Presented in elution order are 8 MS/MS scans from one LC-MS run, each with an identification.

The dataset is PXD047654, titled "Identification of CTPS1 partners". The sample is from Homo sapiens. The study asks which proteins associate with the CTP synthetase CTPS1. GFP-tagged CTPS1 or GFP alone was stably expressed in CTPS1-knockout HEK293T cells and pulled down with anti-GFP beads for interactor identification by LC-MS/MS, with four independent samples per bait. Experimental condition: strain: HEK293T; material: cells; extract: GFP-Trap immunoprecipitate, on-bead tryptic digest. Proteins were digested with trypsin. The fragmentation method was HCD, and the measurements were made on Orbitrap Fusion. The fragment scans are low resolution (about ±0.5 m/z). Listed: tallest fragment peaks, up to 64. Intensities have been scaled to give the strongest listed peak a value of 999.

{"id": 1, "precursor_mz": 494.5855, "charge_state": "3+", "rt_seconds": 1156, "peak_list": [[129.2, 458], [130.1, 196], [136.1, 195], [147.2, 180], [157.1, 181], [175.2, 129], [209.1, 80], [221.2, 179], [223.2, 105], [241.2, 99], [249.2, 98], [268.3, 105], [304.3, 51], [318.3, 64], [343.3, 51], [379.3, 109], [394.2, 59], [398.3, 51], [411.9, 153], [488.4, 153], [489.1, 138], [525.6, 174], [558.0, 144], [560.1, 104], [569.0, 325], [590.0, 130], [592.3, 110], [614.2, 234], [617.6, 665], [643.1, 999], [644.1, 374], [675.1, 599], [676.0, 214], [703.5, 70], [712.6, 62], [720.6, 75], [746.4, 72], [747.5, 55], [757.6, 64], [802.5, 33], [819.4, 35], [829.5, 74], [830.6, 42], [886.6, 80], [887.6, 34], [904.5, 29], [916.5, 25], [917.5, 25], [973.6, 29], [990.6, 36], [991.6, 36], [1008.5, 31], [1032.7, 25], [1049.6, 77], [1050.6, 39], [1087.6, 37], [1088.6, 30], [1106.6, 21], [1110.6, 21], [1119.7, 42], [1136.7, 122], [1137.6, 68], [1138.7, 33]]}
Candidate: M(ox)TPSYEIRAVGNK (prob. 99%)
Calculated mass: 1480.7344 Da; Error: +0.2 ppm; Bonds covered: 7 of 12; Taxon: Homo sapiens
Fragment matches:
129.2 → y1-H2O
136.1 → imm. Y
147.2 → y1
221.2 → a2
249.2 → b2
379.3 → y7^2+
488.4 → y5
525.6 → y9^2+
560.1 → y10-H2O^2+
569.0 → y10^2+
617.6 → y11^2+
757.6 → y7
886.6 → y8
887.6 → y8 isotope
1049.6 → y9
1050.6 → y9 isotope
1136.7 → y10
1137.6 → y10 isotope

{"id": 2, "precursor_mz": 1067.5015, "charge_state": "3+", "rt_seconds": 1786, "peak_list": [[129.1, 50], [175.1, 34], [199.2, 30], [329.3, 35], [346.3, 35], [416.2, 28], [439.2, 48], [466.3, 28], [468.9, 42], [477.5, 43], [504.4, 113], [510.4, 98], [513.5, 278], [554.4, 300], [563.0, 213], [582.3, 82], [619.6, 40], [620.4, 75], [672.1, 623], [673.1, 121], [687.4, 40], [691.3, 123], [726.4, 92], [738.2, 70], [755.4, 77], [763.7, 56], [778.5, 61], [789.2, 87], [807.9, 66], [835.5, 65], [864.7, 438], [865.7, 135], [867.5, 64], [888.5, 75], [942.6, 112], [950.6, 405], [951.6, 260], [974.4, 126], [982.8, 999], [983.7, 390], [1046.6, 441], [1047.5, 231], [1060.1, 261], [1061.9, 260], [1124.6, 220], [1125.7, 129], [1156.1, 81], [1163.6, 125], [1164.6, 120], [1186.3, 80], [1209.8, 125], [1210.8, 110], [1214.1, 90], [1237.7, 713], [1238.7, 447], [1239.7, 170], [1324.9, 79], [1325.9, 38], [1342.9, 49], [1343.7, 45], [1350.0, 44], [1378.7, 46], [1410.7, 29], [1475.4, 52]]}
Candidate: AHREMLESAVLPPEDM(ox)SQSGPSGSHPQGPR (prob. 99%)
Calculated mass: 3199.4775 Da; Error: +1.6 ppm; Bonds covered: 14 of 29; Taxon: Homo sapiens
Fragment matches:
175.1 → y1
329.3 → y3
346.3 → y6^2+
439.2 → y4-H2O
466.3 → a4
510.4 → y10^2+
513.5 → b9^2+
554.4 → y5
563.0 → b10^2+
582.3 → y12^2+
691.3 → y6
726.4 → y21^3+
763.7 → y15^2+
778.5 → y7
835.5 → y8
867.5 → b7
982.8 → y19^2+
1061.9 → precursor-H2O^3+
1124.6 → b10
1125.7 → b10 isotope
1163.6 → y12
1209.8 → a11
1237.7 → b11
1238.7 → b11 isotope
1378.7 → y14

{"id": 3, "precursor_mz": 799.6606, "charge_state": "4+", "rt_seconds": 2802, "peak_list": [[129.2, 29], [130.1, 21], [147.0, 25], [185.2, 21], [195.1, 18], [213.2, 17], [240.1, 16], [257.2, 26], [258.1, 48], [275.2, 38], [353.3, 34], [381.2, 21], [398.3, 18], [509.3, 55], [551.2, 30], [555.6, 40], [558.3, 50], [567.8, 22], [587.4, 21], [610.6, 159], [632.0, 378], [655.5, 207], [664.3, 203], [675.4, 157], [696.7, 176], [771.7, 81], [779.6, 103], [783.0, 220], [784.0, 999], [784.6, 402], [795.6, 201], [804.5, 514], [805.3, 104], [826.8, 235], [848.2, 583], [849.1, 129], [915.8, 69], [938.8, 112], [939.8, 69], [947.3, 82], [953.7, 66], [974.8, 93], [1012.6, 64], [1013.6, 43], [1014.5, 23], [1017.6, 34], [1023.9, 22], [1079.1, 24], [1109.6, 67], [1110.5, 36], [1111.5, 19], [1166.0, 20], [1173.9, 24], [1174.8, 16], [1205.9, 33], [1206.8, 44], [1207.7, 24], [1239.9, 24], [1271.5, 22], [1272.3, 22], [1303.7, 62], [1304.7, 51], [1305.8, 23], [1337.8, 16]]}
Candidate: VLM(ox)GRVPDRGGRPNEIEPPPPEMPPWQK (prob. 90%)
Calculated mass: 3194.6117 Da; Error: +0.5 ppm; Bonds covered: 10 of 27
Fragment matches:
129.2 → y1-H2O
147.0 → y1
185.2 → a2
213.2 → b2
257.2 → y2-H2O
258.1 → y2-NH3
275.2 → y2
558.3 → y4
632.0 → b17^3+
655.5 → y5
664.3 → b18^3+
696.7 → b19^3+
771.7 → y20^3+
795.6 → precursor-H2O^4+
804.5 → b22^3+
848.2 → b23^3+
947.3 → b17^2+
974.8 → b26^3+
1109.6 → y9
1110.5 → y9 isotope
1206.8 → y10
1207.7 → y10 isotope
1271.5 → b23^2+
1303.7 → y11
1304.7 → y11 isotope

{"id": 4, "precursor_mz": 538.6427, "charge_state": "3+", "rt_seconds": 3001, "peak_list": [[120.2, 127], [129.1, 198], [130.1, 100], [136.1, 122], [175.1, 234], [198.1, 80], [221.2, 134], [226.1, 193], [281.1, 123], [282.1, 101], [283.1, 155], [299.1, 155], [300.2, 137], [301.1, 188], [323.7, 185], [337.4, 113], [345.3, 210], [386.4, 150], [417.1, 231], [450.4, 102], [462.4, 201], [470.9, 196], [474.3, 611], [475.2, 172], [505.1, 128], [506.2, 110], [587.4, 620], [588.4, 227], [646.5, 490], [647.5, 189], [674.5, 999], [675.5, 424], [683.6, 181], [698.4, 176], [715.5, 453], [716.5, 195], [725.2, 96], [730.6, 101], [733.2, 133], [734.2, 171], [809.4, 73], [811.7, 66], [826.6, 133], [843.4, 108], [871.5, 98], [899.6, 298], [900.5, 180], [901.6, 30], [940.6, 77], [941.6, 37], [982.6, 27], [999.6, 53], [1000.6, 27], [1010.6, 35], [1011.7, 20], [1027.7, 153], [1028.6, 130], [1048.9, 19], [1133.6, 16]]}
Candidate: FTIRGVPQQIEVAR (prob. 99%)
Calculated mass: 1612.9049 Da; Error: +0.8 ppm; Bonds covered: 9 of 13; Taxon: Homo sapiens
Fragment matches:
175.1 → y1
221.2 → a2
345.3 → y3
386.4 → b7^2+
450.4 → b8^2+
470.9 → y8^2+
474.3 → y4
475.2 → y4 isotope
587.4 → y5
588.4 → y5 isotope
646.5 → a6
674.5 → b6
675.5 → b6 isotope
683.6 → y12^2+
698.4 → y6-NH3
715.5 → y6
716.5 → y6 isotope
734.2 → y13^2+
843.4 → y7
899.6 → b8
900.5 → b8 isotope
940.6 → y8
941.6 → y8 isotope
999.6 → a9
1010.6 → b9-NH3
1011.7 → b9-NH3 isotope
1027.7 → b9

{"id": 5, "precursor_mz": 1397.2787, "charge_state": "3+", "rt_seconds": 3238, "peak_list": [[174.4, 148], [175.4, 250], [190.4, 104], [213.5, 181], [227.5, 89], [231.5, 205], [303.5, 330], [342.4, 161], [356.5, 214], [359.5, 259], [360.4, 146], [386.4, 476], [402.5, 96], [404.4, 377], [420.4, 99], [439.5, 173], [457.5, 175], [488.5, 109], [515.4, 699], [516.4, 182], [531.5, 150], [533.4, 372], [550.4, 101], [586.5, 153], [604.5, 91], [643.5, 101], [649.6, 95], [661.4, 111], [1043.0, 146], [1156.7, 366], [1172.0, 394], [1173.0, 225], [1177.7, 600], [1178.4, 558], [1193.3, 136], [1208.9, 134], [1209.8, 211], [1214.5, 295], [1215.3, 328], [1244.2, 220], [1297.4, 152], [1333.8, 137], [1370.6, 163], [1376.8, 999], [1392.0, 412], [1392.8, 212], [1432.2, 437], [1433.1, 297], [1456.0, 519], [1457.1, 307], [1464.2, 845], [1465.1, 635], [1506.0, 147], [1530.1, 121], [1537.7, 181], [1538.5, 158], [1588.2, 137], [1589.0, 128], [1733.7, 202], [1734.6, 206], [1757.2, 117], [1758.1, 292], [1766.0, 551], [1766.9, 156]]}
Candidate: (ac)-METEQPEETFPNTETNGEFGKRPAEDM(ox)EEEQAFKR (prob. 90%)
Calculated mass: 4188.8164 Da; Error: -0.5 ppm; Bonds covered: 9 of 34; Taxon: Homo sapiens
Fragment matches:
174.4 → b1
175.4 → y1
303.5 → y2
386.4 → b3-H2O
404.4 → b3
515.4 → b4-H2O
516.4 → b4-H2O isotope
533.4 → b4
643.5 → b5-H2O
649.6 → y5
661.4 → b5
1043.0 → y17^2+
1177.7 → y30^3+
1537.7 → y26^2+

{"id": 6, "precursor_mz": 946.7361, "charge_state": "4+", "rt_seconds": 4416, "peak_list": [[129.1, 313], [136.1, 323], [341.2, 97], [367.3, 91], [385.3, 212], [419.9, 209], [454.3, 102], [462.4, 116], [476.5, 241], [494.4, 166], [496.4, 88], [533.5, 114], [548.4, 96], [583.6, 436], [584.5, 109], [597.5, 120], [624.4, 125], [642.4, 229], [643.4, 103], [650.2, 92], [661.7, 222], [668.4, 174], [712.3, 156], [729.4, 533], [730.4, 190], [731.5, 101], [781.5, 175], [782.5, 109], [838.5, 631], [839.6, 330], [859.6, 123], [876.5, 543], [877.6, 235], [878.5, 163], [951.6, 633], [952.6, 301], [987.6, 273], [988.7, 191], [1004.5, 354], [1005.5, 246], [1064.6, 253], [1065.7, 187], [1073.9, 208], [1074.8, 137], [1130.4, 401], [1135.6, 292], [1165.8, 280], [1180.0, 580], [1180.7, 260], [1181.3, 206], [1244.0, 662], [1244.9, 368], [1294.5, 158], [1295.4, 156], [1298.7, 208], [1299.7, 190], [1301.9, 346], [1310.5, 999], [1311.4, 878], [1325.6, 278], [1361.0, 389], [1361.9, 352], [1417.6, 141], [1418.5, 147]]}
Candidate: AGAKPDQIGIITPYEGQRSYLVQYMQFSGSLHTK (prob. 99%)
Calculated mass: 3782.9090 Da; Error: +1.7 ppm; Bonds covered: 16 of 33; Taxon: Homo sapiens
Fragment matches:
129.1 → b2
136.1 → imm. Y
367.3 → y3-H2O
385.3 → y3
419.9 → b9^2+
476.5 → b10^2+
583.6 → b12^2+
624.4 → y6-H2O
642.4 → y6
643.4 → y6 isotope
668.4 → b7
729.4 → y7
730.4 → y7 isotope
781.5 → b8
782.5 → b8 isotope
838.5 → b9
839.6 → b9 isotope
859.6 → y8-NH3
876.5 → y8
877.6 → y8 isotope
951.6 → b10
952.6 → b10 isotope
987.6 → y9-NH3
988.7 → y9-NH3 isotope
1004.5 → y9
1005.5 → y9 isotope
1064.6 → b11
1065.7 → b11 isotope
1073.9 → b20^2+
1130.4 → b21^2+
1135.6 → y10
1165.8 → b12
1244.0 → b23^2+
1298.7 → y11
1299.7 → y11 isotope
1310.5 → y22^2+
1325.6 → b24^2+
1361.0 → y23^2+
1417.6 → y24^2+

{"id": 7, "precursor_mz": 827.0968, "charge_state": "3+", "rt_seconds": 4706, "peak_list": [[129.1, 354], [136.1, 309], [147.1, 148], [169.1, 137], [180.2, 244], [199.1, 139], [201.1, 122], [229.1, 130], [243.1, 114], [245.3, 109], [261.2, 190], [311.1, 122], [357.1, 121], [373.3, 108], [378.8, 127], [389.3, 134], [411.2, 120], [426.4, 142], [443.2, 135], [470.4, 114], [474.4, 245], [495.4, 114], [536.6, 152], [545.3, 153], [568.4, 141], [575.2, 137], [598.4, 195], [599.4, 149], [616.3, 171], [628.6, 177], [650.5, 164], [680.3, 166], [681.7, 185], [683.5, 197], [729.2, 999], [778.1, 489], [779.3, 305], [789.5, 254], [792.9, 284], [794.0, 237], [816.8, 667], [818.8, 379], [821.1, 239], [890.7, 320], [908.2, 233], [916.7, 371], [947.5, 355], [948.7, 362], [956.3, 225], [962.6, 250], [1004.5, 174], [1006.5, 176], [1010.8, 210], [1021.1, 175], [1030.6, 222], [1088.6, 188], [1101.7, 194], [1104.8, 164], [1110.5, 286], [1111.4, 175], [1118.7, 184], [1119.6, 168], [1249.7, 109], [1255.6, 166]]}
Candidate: LM(ox)ASTQPFKDIINNTSLAELEK (prob. 99%)
Calculated mass: 2478.2676 Da; Error: +0.4 ppm; Bonds covered: 9 of 21; Taxon: Homo sapiens
Fragment matches:
129.1 → y1-H2O
147.1 → y1
243.1 → b2-H2O
261.2 → b2
389.3 → y3
568.4 → b10^2+
681.7 → b12^2+
789.5 → y7
821.1 → precursor-H2O^3+
890.7 → y8
916.7 → y16^2+
1004.5 → y9
1110.5 → y20^2+
1118.7 → y10

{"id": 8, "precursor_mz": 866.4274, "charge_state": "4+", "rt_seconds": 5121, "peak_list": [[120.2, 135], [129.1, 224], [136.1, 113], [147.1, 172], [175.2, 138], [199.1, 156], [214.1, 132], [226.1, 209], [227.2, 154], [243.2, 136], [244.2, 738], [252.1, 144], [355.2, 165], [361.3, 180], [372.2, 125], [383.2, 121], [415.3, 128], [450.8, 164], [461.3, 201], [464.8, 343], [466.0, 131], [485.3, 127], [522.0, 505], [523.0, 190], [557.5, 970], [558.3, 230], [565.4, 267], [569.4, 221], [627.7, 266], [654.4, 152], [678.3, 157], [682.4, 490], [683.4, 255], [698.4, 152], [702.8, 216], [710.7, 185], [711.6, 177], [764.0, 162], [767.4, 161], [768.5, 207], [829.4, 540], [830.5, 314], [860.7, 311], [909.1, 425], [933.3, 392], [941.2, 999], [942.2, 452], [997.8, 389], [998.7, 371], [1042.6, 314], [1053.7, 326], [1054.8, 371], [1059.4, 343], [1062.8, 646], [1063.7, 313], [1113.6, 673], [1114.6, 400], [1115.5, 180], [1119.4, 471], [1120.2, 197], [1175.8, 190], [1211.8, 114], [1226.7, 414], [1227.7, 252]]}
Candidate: NHMWIFVNALIENPTFDSQTKENM(ox)TLQPK (prob. 99%)
Calculated mass: 3461.6748 Da; Error: +1.6 ppm; Bonds covered: 16 of 28; Taxon: Homo sapiens
Fragment matches:
120.2 → imm. F
129.1 → y1-H2O
147.1 → y1
226.1 → y2-H2O
243.2 → y4^2+
244.2 → y2
252.1 → b2
355.2 → a3 or y3-NH3
372.2 → y3
383.2 → b3
415.3 → b6^2+
464.8 → b7^2+
485.3 → y4
522.0 → b8^2+
557.5 → b9^2+
569.4 → b4 or y5-NH3
627.7 → y16^3+
682.4 → b5
683.4 → b5 isotope
768.5 → y13^2+
829.4 → b6
830.5 → b6 isotope
941.2 → y16^2+
997.8 → y17^2+
1042.6 → b8
1062.8 → y18^2+
1113.6 → b9
1114.6 → b9 isotope
1119.4 → y19^2+
1175.8 → y20^2+
1226.7 → b10
1227.7 → b10 isotope